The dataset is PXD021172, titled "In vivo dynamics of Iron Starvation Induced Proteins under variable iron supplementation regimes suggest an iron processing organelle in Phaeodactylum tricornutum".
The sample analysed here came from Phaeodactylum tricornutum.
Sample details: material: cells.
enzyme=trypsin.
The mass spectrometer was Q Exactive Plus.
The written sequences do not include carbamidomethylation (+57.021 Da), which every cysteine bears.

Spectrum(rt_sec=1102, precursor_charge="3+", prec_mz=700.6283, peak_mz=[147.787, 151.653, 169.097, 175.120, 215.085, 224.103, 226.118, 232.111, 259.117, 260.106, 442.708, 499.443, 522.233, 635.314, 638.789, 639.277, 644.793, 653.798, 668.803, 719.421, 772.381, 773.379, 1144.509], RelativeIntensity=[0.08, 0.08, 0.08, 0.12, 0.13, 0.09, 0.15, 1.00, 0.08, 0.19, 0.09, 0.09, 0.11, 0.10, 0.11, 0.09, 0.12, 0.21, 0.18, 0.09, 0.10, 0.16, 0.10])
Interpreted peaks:
* 226.118 = internal-PQ
* 232.111 = a2
* 260.106 = b2
* 522.233 = y4
* 635.314 = y5
* 772.381 = y6
* 1144.509 = y9
Best hit: CVNGPQENGPCDHLCTNK
Probability: 90%
Chemical formula: C82H130N28O31S3
Matched intensity: 49%
From protein: PA domain-containing protein (PHATRDRAFT_46131, B7G059)
Protein positions: 252-269
Protein's organism: Phaeodactylum tricornutum
Measured neutral mass: 2098.863 Da
Residues the ladder does not order: C1-V2, N3-G9, P10-D12, C15-K18